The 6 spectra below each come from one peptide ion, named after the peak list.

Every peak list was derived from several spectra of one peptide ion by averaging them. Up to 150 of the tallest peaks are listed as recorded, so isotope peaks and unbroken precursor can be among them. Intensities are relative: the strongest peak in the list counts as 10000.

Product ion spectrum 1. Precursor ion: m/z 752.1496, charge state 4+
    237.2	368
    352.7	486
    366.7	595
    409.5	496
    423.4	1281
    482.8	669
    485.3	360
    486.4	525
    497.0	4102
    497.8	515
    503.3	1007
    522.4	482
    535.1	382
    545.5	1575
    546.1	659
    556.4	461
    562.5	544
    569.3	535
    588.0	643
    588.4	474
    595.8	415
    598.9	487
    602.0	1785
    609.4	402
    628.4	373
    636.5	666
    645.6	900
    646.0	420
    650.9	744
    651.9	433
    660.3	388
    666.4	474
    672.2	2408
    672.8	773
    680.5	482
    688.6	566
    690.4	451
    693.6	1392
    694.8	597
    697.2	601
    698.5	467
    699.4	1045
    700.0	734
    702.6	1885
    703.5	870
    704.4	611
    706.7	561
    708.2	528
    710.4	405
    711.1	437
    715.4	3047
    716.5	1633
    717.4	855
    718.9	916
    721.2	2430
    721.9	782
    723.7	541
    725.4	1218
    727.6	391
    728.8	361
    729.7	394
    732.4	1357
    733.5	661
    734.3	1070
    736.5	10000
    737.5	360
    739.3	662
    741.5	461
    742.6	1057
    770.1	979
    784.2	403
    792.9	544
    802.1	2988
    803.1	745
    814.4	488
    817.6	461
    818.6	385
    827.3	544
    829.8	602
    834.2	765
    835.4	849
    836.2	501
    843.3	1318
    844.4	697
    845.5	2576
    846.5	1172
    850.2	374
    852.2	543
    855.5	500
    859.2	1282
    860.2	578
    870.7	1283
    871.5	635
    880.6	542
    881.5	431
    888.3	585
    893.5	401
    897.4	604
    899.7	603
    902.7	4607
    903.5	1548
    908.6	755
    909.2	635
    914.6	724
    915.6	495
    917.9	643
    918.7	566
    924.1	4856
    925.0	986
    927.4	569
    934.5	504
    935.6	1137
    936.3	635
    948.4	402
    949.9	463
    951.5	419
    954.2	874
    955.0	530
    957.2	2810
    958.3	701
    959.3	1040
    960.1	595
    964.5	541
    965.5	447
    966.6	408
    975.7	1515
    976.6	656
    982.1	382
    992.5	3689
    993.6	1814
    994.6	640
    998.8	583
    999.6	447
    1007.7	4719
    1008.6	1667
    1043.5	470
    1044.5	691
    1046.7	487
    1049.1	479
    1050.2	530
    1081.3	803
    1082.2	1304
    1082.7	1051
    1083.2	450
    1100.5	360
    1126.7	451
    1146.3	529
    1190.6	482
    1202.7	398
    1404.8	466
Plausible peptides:
#1 HVERPIIFPISNPTTLM[+15.9949]EAKPDQIDK	very strong
Mods: oxidation on M17; Bond coverage: 17 of 25
Interpreted peaks:
| m/z | ion |
|---|---|
| 237.2 | b2 |
| 423.4 | b7++ |
| 497.0 | b8++ |
| 503.3 | y4 |
| 545.5 | b9++ |
| 602.0 | b10++ or y16+++ |
| 645.6 | b11++ |
| 672.2 | y18+++ |
| 702.6 | b12++ |
| 715.4 | y6 |
| 716.5 | y6 isotope |
| 721.2 | y19+++ |
| 732.4 | b6 |
| 733.5 | b6 isotope |
| 802.1 | y14++ |
| 835.4 | b22+++ |
| 843.3 | y7 |
| 844.4 | y7 isotope |
| 845.5 | b7 |
| 846.5 | b7 isotope |
| 859.2 | y15++ |
| 902.7 | y16++ |
| 914.6 | y8 |
| 915.6 | y8 isotope |
| 924.1 | y24+++ |
| 954.2 | b25+++ |
| 957.2 | y25+++ |
| 959.3 | y17++ |
| 992.5 | b8 |
| 993.6 | b8 isotope |
| 1007.7 | y18++ |
| 1043.5 | y9 |
| 1081.3 | y19++ |
| 1082.2 | b19++ |
| 1190.6 | y10 |
| 1202.7 | b10 |
| 1404.8 | y12 |

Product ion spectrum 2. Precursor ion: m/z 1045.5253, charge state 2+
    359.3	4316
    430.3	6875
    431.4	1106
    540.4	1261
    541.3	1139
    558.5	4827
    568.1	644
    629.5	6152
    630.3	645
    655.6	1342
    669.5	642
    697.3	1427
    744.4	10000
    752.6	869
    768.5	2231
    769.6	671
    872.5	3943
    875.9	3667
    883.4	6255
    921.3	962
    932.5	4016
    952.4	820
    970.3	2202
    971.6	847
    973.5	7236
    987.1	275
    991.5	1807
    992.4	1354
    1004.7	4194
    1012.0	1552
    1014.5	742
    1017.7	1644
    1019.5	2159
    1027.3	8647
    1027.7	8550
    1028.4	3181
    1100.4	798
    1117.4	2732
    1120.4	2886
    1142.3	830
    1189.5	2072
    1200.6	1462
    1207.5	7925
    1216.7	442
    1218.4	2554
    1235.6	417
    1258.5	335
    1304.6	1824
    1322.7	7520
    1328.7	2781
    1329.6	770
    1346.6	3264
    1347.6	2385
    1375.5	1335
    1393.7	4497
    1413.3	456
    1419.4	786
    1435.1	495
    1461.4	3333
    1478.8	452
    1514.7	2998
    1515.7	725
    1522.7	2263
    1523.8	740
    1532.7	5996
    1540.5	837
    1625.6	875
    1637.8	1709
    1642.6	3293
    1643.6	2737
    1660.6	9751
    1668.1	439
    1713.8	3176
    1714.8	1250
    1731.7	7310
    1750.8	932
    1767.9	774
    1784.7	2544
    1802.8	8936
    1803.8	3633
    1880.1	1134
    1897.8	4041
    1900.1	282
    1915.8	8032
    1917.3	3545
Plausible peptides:
#1 IIILDEADSM[+15.9949]TQDAQAALR	very strong
Mods: oxidation on M10; Bond coverage: 17 of 18
Interpreted peaks:
| m/z | ion |
|---|---|
| 359.3 | y3 |
| 430.3 | y4 |
| 431.4 | y4 isotope |
| 540.4 | a5 or y5-H2O |
| 558.5 | y5 |
| 629.5 | y6 |
| 669.5 | a6 |
| 697.3 | b6 or y13++ |
| 744.4 | y7 |
| 768.5 | b7 |
| 769.6 | b7 isotope |
| 872.5 | y8 |
| 875.9 | y16++ |
| 883.4 | b8 |
| 932.5 | y17++ |
| 952.4 | b9-H2O |
| 970.3 | b9 |
| 973.5 | y9 |
| 1117.4 | b10 |
| 1120.4 | y10 |
| 1189.5 | y11-H2O |
| 1200.6 | b11-H2O |
| 1207.5 | y11 |
| 1218.4 | b11 |
| 1304.6 | y12-H2O |
| 1322.7 | y12 |
| 1328.7 | b12-H2O |
| 1346.6 | b12 |
| 1347.6 | b12 isotope |
| 1375.5 | y13-H2O |
| 1393.7 | y13 |
| 1514.7 | b14-H2O |
| 1522.7 | y14 |
| 1523.8 | y14 isotope |
| 1532.7 | b14 |
| 1637.8 | y15 |
| 1660.6 | b15 |
| 1713.8 | b16-H2O |
| 1731.7 | b16 |
| 1750.8 | y16 |
| 1784.7 | b17-H2O |
| 1802.8 | b17 |
| 1803.8 | b17 isotope |
| 1915.8 | b18 |

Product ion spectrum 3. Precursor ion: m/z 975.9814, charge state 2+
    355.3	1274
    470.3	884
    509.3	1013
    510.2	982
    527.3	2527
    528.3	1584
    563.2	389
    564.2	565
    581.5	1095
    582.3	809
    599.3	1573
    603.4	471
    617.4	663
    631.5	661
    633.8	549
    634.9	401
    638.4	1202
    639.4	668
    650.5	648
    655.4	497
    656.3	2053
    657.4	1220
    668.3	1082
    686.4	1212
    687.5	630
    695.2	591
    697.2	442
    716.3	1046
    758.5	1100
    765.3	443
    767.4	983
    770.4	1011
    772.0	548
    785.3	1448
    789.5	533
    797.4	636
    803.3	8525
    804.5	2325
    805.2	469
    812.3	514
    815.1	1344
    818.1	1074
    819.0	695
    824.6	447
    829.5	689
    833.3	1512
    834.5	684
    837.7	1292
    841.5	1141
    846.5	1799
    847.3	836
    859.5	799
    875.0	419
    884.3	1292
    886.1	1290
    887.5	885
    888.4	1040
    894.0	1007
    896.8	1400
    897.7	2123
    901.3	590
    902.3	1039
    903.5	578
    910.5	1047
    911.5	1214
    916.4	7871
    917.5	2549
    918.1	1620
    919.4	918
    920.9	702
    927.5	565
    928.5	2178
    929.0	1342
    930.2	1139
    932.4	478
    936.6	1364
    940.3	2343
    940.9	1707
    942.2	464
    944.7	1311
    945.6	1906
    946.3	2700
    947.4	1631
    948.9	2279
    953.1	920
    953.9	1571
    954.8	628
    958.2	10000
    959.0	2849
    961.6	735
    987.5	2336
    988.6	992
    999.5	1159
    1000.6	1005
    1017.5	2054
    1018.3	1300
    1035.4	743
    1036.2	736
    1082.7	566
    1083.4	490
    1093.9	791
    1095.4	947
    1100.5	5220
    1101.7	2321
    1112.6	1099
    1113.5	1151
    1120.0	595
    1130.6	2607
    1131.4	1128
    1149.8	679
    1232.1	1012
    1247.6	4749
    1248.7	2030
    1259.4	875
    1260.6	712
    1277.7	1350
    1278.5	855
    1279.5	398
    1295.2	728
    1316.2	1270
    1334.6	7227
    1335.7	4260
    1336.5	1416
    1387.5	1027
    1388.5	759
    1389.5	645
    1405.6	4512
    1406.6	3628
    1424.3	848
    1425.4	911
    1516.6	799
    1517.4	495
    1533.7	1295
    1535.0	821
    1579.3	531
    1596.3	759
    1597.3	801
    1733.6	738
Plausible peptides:
#1 GTTGTQASFLALFEGDHAK	very strong
Mods: none; Bond coverage: 14 of 18
Interpreted peaks:
| m/z | ion |
|---|---|
| 355.3 | y3 |
| 470.3 | y4 |
| 527.3 | y5 |
| 599.3 | b7-H2O |
| 656.3 | y6 |
| 767.4 | y14++ |
| 785.3 | y7-H2O |
| 803.3 | y7 |
| 818.1 | y15++ |
| 833.3 | b9-H2O |
| 846.5 | y16++ |
| 916.4 | y8 |
| 917.5 | y8 isotope |
| 987.5 | y9 |
| 988.6 | y9 isotope |
| 1017.5 | b11-H2O |
| 1035.4 | b11 |
| 1083.4 | y10-NH3 |
| 1100.5 | y10 |
| 1101.7 | y10 isotope |
| 1130.6 | b12-H2O |
| 1131.4 | b12-H2O isotope |
| 1247.6 | y11 |
| 1248.7 | y11 isotope |
| 1277.7 | b13-H2O |
| 1278.5 | b13-H2O isotope |
| 1334.6 | y12 |
| 1335.7 | y12 isotope |
| 1405.6 | y13 |
| 1406.6 | y13 isotope |
| 1516.6 | y14-NH3 |
| 1517.4 | y14-NH3 isotope |
| 1533.7 | y14 |

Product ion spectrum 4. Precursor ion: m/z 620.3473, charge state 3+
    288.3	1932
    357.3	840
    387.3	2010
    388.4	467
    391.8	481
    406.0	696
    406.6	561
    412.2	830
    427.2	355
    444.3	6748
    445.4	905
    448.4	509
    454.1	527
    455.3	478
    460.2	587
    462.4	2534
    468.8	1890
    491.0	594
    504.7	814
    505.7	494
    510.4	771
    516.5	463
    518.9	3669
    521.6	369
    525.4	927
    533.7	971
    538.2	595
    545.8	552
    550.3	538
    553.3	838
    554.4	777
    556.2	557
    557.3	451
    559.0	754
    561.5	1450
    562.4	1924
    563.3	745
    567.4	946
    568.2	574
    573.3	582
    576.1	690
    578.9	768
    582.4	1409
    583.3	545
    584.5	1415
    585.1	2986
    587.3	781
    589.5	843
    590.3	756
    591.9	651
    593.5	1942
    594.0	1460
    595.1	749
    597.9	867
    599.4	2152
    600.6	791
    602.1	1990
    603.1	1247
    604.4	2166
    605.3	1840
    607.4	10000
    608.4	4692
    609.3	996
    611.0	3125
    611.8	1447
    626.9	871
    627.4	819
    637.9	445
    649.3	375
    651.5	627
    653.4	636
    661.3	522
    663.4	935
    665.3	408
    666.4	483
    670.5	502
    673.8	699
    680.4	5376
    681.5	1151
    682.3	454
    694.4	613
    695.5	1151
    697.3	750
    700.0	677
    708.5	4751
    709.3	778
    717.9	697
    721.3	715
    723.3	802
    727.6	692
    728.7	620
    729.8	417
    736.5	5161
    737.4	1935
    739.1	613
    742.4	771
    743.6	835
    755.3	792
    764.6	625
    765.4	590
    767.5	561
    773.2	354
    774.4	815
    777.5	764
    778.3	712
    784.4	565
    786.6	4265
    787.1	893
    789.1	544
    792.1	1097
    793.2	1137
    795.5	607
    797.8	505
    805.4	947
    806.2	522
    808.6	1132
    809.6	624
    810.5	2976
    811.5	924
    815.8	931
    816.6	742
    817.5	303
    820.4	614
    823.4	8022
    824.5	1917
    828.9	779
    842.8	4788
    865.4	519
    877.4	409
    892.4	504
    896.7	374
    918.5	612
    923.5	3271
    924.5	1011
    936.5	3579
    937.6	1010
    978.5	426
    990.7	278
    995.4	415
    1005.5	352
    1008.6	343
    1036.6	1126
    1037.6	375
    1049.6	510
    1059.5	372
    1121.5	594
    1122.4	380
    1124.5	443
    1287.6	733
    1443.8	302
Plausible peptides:
#1 DIKPENILISEYGVLR	very strong
Mods: none; Bond coverage: 11 of 15
Interpreted peaks:
| m/z | ion |
|---|---|
| 288.3 | y2 |
| 357.3 | b3 |
| 387.3 | y3 |
| 388.4 | y3 isotope |
| 412.2 | y7++ |
| 444.3 | y4 |
| 445.4 | y4 isotope |
| 462.4 | b8++ |
| 468.8 | y8++ |
| 518.9 | b9++ |
| 525.4 | y9++ |
| 553.3 | b10-H2O++ |
| 562.4 | b10++ |
| 607.4 | y5 |
| 608.4 | y5 isotope |
| 626.9 | b11++ |
| 680.4 | b6-NH3 |
| 681.5 | b6-NH3 isotope |
| 697.3 | b6 |
| 708.5 | b12++ |
| 736.5 | y6 |
| 737.4 | y6 isotope |
| 786.6 | b14++ |
| 805.4 | y7-H2O |
| 810.5 | b7 |
| 811.5 | b7 isotope |
| 823.4 | y7 |
| 824.5 | y7 isotope |
| 842.8 | b15++ |
| 923.5 | b8 |
| 924.5 | b8 isotope |
| 936.5 | y8 |
| 937.6 | y8 isotope |
| 1036.6 | b9 |
| 1037.6 | b9 isotope |
| 1049.6 | y9 |

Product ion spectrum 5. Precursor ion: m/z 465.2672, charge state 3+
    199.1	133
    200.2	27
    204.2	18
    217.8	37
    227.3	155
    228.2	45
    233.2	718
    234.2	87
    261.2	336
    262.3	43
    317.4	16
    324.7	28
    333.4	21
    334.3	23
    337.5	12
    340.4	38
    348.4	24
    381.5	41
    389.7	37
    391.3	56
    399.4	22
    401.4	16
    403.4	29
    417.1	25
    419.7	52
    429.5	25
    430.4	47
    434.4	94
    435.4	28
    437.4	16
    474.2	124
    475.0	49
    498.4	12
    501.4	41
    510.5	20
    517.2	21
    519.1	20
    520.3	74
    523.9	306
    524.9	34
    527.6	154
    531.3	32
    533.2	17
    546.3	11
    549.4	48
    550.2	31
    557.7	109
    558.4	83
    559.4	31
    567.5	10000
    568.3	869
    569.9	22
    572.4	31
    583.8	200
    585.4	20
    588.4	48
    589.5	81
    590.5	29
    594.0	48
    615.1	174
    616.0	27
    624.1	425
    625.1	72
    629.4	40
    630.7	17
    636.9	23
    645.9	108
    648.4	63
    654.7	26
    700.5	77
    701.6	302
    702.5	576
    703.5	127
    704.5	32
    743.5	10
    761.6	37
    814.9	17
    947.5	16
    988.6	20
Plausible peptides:
#1 FISVSVLVDRMK	strong
Mods: none; Bond coverage: 3 of 11
Interpreted peaks:
| m/z | ion |
|---|---|
| 233.2 | a2 |
| 523.9 | y9++ |
| 567.5 | y10++ |
| 624.1 | y11++ |

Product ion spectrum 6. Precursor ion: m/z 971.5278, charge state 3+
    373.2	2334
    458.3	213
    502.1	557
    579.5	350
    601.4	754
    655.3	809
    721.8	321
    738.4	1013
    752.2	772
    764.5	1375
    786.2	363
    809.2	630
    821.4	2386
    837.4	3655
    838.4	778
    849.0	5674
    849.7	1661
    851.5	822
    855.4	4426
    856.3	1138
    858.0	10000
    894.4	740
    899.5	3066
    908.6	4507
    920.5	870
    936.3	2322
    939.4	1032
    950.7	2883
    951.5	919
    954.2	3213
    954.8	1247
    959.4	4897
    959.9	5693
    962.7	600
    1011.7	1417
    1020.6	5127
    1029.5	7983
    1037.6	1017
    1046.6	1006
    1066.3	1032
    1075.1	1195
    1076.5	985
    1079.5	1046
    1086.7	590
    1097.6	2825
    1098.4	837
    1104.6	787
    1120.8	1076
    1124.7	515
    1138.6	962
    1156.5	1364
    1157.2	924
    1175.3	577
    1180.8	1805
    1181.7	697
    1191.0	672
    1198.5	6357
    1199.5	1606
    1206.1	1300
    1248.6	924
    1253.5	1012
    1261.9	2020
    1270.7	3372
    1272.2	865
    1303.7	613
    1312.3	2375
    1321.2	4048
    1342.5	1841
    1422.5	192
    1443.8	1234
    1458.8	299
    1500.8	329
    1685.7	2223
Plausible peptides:
#1 EILEAVTVIETPPM[+15.9949]VVVGVVGYVETPR	very strong
Mods: oxidation on M14; Bond coverage: 12 of 26
Interpreted peaks:
| m/z | ion |
|---|---|
| 373.2 | y3 |
| 502.1 | y4 |
| 601.4 | y5 |
| 655.3 | b6 |
| 738.4 | b7-H2O |
| 764.5 | y6 |
| 821.4 | y7 |
| 837.4 | b8-H2O |
| 838.4 | b8-H2O isotope |
| 849.0 | y16-H2O++ |
| 855.4 | b8 |
| 856.3 | b8 isotope |
| 858.0 | y16++ |
| 899.5 | y17-H2O++ |
| 908.6 | y17++ |
| 920.5 | y8 |
| 1020.6 | y19-H2O++ |
| 1029.5 | y19++ |
| 1037.6 | b20-H2O++ |
| 1046.6 | b20++ |
| 1066.3 | b21-H2O++ |
| 1075.1 | b21++ |
| 1076.5 | y10 |
| 1079.5 | b10-H2O or y20++ |
| 1097.6 | b10 |
| 1098.4 | b10 isotope |
| 1120.8 | y21-H2O++ |
| 1156.5 | b22++ |
| 1198.5 | b11 |
| 1199.5 | b11 isotope |
| 1261.9 | b24-H2O++ |
| 1270.7 | b24++ |
| 1312.3 | b25-H2O++ |
| 1321.2 | b25++ |

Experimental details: Taxon: Schizosaccharomyces pombe. Peptide fragmentation: CID. MS2 resolution: low (0.5 m/z tolerance).